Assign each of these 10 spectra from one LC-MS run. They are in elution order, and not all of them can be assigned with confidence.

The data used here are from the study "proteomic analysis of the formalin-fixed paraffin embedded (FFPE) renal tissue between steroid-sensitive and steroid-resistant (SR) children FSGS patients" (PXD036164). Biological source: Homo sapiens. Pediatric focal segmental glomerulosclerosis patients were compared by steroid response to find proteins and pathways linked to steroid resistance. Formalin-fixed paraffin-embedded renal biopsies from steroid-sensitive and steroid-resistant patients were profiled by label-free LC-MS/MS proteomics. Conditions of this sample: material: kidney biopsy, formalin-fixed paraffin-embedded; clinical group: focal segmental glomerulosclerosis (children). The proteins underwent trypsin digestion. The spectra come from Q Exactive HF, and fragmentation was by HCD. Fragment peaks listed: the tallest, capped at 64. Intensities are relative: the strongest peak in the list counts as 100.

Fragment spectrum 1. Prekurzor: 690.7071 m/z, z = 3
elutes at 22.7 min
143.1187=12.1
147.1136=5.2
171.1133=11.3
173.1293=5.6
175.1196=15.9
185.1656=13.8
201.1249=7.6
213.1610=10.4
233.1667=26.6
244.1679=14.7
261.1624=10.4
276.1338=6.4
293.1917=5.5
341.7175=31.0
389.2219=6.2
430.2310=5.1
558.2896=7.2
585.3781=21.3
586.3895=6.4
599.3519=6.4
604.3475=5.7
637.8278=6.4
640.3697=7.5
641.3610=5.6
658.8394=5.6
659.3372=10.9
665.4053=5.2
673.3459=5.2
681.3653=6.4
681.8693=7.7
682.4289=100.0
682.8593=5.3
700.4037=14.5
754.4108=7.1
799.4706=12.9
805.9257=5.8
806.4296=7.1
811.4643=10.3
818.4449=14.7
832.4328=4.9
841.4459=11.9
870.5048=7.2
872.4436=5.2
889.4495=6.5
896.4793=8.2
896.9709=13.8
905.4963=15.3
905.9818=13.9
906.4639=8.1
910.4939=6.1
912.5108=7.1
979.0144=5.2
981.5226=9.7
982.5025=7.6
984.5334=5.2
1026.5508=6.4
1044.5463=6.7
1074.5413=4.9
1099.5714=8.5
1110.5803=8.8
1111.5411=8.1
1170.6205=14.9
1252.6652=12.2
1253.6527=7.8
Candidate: IFQASK[Methyl]EPENTEPPTVIR [moderate, 65%]; or IFQASKE[Methyl]PENTEPPTVIR [very weak, 25%]
Too few site-determining ions to place the modification firmly.
Organism: Homo sapiens
Fragment annotation under the best match: 682.4289 [y6] | 341.7175 [y6++] | 233.1667 [a2] | 585.3781 [y5] | 175.1196 [y1] | 818.4449 [b7] | 896.9709 [y16-NH3++] | 185.1656 [internal VI-CO] | 1252.6652 [y11] | 841.4459 [y15++] | 213.1610 [internal VI] | 261.1624 [b2] | 811.4643 [y7] | 896.4793 [y16-H2O++] | 201.1249 [internal TV] | 912.5108 [y8] | 806.4296 [y14++ isotope] | 1044.5463 [b9] | 1026.5508 [y9] | 276.1338 [internal FQ] | 389.2219 [b3] | 805.9257 [y14++] | 173.1293 [internal TV-CO] | 293.1917 [y5++] | 665.4053 [y6-NH3] | 979.0144 [y17++] | 430.2310 [internal ASK[Methyl]E] | 832.4328 [y15-H2O++]

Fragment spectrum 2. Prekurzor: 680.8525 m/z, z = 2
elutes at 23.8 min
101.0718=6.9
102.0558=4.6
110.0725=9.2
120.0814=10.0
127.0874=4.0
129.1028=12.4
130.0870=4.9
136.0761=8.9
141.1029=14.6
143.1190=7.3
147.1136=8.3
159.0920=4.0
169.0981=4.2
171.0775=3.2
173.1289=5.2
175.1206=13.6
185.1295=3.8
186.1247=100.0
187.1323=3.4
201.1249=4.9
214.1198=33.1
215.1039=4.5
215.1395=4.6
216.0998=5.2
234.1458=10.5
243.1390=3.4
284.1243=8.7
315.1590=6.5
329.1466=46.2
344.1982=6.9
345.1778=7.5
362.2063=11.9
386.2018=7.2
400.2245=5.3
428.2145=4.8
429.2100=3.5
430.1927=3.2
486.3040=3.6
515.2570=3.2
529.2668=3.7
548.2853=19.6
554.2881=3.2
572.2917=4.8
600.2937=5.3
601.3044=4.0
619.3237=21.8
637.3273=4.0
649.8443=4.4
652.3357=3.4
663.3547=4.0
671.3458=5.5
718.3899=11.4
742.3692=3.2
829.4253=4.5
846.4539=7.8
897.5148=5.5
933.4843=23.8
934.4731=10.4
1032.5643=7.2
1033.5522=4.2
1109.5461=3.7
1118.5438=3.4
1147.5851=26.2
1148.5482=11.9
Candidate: [Carbamidomethyl]-GVDVSQVAWQSK [moderate, 70%]; or anything else [very weak, 30%]
Fragment annotation: 186.1247 [a2] | 329.1466 [b3] | 214.1198 [b2] | 1147.5851 [y10] | 933.4843 [y8] | 619.3237 [y5] | 548.2853 [y4] | 129.1028 [y1-H2O] | 362.2063 [y3] | 718.3899 [y6] | 234.1458 [y2] | 147.1136 [y1] | 846.4539 [y7] | 345.1778 [y3-NH3] | 1032.5643 [y9] | 101.0718 [imm. Q] | 344.1982 [y3-H2O] | 400.2245 [a4] | 216.0998 [internal SQ] | 130.0870 [y1-NH3] | 428.2145 [b4] | 215.1039 [internal VD] | 829.4253 [y7-NH3] | 601.3044 [y5-H2O] | 159.0920 [imm. W] | 1109.5461 [b10-H2O] | 742.3692 [b7] | 430.1927 [internal DVSQ] | 515.2570 [b5]

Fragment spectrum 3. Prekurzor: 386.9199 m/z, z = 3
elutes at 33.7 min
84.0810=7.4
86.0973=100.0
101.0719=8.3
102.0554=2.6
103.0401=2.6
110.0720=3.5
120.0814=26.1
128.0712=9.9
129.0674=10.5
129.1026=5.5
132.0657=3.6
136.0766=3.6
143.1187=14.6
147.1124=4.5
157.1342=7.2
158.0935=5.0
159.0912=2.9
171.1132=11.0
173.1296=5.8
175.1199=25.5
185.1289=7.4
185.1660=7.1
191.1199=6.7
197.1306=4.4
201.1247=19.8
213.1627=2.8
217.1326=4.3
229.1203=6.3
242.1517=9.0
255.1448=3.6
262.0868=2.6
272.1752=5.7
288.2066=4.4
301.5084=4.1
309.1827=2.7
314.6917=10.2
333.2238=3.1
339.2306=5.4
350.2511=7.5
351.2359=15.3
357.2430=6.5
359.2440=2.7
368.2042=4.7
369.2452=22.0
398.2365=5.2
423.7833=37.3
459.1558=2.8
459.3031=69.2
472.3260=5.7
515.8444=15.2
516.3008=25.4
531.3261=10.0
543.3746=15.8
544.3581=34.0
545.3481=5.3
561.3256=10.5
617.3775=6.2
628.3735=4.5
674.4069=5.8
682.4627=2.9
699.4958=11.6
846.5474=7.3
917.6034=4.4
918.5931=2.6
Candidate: AGLAFGVK[Dimethyl]LVR [strong, 85%]; or anything else [very weak, 15%]
Modifications: dimethylation on K8
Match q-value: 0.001
Organism: Homo sapiens
Fragment annotation: 86.0973 [imm. L/I] | 459.3031 [y8++] | 423.7833 [y7++] | 544.3581 [y10++] | 120.0814 [imm. F] | 175.1199 [y1] | 515.8444 [y9++] | 143.1187 [internal GL-CO] | 699.4958 [y6] | 171.1132 [internal GL] | 129.0674 [b2] | 242.1517 [b3] | 101.0719 [a2] | 350.2511 [y6++] | 185.1289 [internal LA] | 846.5474 [y7] | 157.1342 [internal LA-CO] | 185.1660 [internal LV-CO] | 158.0935 [y1-NH3] | 917.6034 [y8] | 682.4627 [y6-NH3] | 213.1627 [internal LV]

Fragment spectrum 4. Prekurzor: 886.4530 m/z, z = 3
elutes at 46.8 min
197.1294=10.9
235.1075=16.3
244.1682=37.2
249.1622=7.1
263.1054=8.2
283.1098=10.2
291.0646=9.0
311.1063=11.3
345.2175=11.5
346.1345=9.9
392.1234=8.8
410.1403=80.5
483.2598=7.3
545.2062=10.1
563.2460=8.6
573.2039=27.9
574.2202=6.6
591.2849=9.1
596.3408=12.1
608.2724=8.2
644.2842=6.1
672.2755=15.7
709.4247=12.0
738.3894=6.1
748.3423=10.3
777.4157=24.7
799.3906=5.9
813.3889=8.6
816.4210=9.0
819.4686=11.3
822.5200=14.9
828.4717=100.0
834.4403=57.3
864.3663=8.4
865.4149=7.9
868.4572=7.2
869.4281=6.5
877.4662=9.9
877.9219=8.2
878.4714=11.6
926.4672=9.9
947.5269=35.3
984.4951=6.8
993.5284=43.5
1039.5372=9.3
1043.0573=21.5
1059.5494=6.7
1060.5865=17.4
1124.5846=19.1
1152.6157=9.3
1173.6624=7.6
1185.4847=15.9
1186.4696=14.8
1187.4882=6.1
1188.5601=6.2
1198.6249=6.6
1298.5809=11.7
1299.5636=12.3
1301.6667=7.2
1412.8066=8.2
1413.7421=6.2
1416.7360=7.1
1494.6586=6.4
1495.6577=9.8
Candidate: DFM[Oxidation]YVSQDPK[Methyl]DQLLLGPTYATPK [weak, 60%]; or DFM[Oxidation]YVSQDPKD[Methyl]QLLLGPTYATPK [very weak, 20%]; or anything else [very weak, 20%]
Too few site-determining ions to place the modification firmly.
Organism: Homo sapiens
Fragment annotation under the best match: 828.4717 [y15++] | 410.1403 [b3] | 834.4403 [y8] | 993.5284 [y18++] | 244.1682 [y2] | 947.5269 [y9] | 573.2039 [b4] | 777.4157 [y7] | 1043.0573 [y19++] | 1124.5846 [y20++] | 1060.5865 [y10] | 235.1075 [a2] | 672.2755 [b5] | 596.3408 [internal PK[Methyl]DQL] | 709.4247 [internal PK[Methyl]DQLL] | 345.2175 [y3] | 819.4686 [y15-H2O++] | 311.1063 [internal M[Oxidation]Y] | 283.1098 [internal M[Oxidation]Y-CO] | 545.2062 [a4] | 877.4662 [y16-NH3++] | 816.4210 [y8-H2O] | 392.1234 [b3-H2O] | 263.1054 [b2] | 608.2724 [b5-CH4SO] | 483.2598 [internal QDPK[Methyl]]

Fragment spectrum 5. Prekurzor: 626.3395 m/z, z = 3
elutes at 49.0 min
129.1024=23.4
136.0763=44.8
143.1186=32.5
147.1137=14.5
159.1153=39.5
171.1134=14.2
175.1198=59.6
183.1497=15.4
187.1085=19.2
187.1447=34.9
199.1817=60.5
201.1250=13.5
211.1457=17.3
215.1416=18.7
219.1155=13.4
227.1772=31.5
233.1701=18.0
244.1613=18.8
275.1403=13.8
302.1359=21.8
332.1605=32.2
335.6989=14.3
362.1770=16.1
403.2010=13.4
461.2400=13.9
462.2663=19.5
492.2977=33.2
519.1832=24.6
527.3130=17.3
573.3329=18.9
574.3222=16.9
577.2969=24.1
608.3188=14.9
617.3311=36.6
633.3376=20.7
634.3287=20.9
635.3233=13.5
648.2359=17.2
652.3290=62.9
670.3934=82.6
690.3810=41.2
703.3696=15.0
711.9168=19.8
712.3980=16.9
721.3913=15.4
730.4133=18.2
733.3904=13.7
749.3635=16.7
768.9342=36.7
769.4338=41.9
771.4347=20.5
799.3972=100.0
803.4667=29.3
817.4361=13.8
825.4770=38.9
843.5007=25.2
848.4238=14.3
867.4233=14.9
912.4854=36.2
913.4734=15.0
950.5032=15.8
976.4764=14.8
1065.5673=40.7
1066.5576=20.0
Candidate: TIM[Oxidation]VLFADQATPTSPIR [very strong, 99%]
Modifications: oxidation on M3
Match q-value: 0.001
Organism: Homo sapiens
Fragment annotation: 670.3934 [y6] | 652.3290 [y12++] | 175.1198 [y1] | 187.1447 [a2] | 771.4347 [y7] | 573.3329 [y5] | 215.1416 [b2] | 574.3222 [b5] | 362.1770 [b3] | 721.3913 [b6] | 335.6989 [y6++] | 461.2400 [b4]

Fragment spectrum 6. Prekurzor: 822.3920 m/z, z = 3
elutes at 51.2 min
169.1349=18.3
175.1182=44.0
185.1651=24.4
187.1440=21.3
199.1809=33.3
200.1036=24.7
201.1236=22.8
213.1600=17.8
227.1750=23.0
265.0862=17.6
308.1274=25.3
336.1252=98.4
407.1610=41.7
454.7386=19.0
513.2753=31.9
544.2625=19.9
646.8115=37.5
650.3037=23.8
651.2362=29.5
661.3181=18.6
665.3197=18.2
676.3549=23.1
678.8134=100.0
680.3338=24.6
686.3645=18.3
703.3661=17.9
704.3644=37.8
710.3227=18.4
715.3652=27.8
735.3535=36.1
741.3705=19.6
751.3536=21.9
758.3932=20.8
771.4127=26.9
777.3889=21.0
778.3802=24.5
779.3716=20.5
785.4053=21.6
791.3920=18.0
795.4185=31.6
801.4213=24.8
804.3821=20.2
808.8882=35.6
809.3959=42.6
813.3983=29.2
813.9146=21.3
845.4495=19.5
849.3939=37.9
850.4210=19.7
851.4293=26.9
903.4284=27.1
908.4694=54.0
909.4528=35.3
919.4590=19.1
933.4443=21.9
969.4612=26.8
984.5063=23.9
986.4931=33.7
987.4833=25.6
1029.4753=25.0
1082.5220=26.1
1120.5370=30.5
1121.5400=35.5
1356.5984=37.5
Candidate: C[Trioxidation]LAAEDVVFIGPDTHAIQAM[Oxidation]GDK [weak, 40%]; or anything else [weak, 60%]
Fragment annotation: 678.8134 [y13++] | 336.1252 [b3] | 809.3959 [y15++ isotope] | 407.1610 [b4] | 646.8115 [y13-CH4SO++] | 1356.5984 [y13] | 735.3535 [y14++] | 808.8882 [y15++] | 651.2362 [b6] | 969.4612 [y9-NH3] | 308.1274 [a3] | 778.3802 [y7] | 650.3037 [y12++] | 544.2625 [y10++] | 265.0862 [b2]

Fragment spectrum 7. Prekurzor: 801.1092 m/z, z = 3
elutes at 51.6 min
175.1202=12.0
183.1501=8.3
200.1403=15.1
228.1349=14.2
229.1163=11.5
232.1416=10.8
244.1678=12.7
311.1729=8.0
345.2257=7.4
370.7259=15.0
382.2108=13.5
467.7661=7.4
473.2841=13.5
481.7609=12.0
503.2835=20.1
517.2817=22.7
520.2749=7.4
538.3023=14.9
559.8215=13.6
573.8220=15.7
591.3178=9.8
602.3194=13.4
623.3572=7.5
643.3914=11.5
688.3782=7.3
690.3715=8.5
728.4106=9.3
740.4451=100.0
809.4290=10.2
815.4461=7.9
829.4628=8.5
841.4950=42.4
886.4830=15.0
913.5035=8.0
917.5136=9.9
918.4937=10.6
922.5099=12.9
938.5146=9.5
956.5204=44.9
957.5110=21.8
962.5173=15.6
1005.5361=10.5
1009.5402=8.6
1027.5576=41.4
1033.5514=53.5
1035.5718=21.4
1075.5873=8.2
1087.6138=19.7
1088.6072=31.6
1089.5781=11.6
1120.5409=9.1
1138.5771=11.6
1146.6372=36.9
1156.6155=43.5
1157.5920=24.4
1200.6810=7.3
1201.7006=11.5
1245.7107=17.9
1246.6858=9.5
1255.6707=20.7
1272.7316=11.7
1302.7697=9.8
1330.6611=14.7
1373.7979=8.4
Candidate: APANK[Dimethyl]AFTGFIVEADTPGIQIGR [weak, 60%]; or anything else [weak, 40%]
Fragment annotation: 740.4451 [y7] | 1033.5514 [b10] | 956.5204 [y9] | 841.4950 [y8] | 1027.5576 [y10] | 1146.6372 [b11] | 517.2817 [b10++] | 1255.6707 [y12] | 1245.7107 [b12] | 573.8220 [b11++] | 886.4830 [b9] | 370.7259 [y7++] | 473.2841 [y4] | 175.1202 [y1] | 643.3914 [y6] | 232.1416 [y2] | 938.5146 [y9-H2O] | 728.4106 [b7] | 1009.5402 [y10-H2O] | 829.4628 [b8] | 623.3572 [b12++] | 345.2257 [y3]

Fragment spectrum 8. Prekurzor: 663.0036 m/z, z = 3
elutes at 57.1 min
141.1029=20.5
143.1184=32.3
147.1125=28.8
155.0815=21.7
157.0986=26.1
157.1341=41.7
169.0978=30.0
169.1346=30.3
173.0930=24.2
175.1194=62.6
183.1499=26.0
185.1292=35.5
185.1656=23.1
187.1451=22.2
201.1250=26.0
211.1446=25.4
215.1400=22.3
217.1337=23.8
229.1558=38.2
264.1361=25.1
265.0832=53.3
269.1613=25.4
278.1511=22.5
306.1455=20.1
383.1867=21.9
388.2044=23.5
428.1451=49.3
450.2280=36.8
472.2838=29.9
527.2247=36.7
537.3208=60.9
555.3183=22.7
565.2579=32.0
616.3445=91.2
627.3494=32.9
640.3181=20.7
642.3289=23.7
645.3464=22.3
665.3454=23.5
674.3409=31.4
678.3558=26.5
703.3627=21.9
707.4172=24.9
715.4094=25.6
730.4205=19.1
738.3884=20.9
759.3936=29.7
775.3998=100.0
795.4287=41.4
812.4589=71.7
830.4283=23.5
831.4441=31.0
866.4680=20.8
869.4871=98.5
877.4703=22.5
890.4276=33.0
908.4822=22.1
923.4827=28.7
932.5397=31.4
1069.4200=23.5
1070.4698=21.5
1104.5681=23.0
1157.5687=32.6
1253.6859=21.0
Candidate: TM[Dioxidation]YVLPFSM[Oxidation]GPVGSPLSR [moderate, 75%]; or TM[Dioxidation]YVLP[Oxidation]FSMGPVGSPLSR [very weak, 15%]; or anything else [very weak, 10%]
Too few site-determining ions to place the modification firmly.
Organism: Homo sapiens
Fragment annotation under the best match: 869.4871 [y9] | 616.3445 [y6] | 812.4589 [y8] | 175.1194 [y1] | 265.0832 [b2] | 428.1451 [b3] | 795.4287 [y8-NH3] | 527.2247 [b4] | 674.3409 [y13++] | 472.2838 [y4] | 715.4094 [y7] | 665.3454 [y13-H2O++]

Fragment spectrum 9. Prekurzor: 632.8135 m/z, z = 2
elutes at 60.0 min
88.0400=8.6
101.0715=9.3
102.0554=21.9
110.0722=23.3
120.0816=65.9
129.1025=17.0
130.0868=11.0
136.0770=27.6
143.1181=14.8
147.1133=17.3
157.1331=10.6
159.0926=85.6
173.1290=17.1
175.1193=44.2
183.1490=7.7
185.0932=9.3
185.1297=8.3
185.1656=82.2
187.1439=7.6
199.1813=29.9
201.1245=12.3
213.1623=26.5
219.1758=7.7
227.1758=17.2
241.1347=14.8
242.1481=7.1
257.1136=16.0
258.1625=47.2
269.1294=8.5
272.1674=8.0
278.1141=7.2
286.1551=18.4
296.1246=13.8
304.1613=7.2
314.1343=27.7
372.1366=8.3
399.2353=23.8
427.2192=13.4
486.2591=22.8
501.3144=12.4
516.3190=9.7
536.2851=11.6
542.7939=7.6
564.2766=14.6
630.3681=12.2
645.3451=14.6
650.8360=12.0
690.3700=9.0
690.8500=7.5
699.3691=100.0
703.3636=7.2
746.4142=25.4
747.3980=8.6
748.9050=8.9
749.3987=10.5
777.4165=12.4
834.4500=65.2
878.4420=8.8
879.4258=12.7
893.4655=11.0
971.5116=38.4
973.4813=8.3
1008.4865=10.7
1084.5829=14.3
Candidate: [Formyl]-VEDFTELVER [strong, 85%]; or anything else [very weak, 15%]
Modifications: formylation on the N-terminus
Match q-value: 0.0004
Organism: Homo sapiens
Fragment annotation: 120.0816 [imm. F] | 175.1193 [y1] | 746.4142 [y6] | 102.0554 [imm. E] | 286.1551 [y2-H2O] | 257.1136 [b2] | 645.3451 [y5] | 893.4655 [y7] | 1008.4865 [y8] | 516.3190 [y4] | 88.0400 [imm. D] | 372.1366 [b3] | 304.1613 [y2]

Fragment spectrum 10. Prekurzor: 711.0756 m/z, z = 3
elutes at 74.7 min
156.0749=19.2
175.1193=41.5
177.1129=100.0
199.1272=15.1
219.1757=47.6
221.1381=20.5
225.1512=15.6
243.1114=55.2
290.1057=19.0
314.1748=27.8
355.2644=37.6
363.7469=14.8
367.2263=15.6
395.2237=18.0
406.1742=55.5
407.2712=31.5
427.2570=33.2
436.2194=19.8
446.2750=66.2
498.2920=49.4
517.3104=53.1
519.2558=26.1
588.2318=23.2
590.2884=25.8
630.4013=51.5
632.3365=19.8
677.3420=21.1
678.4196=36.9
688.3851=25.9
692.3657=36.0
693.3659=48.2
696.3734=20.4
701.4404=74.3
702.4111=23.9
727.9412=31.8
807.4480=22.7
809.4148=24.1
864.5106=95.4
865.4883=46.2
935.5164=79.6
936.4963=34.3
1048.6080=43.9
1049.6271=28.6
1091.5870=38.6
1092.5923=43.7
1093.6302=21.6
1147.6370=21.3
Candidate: [Carbamidomethyl]-ANYLASPPLVIAYAIAGTIR [moderate, 70%]; or anything else [very weak, 30%]
Fragment annotation: 864.5106 [y8] | 935.5164 [y9] | 701.4404 [y7] | 446.2750 [y4] | 406.1742 [b3] | 243.1114 [b2] | 517.3104 [y5] | 630.4013 [y6] | 1048.6080 [y10] | 175.1193 [y1] | 727.9412 [y14++] | 519.2558 [b4] | 590.2884 [b5]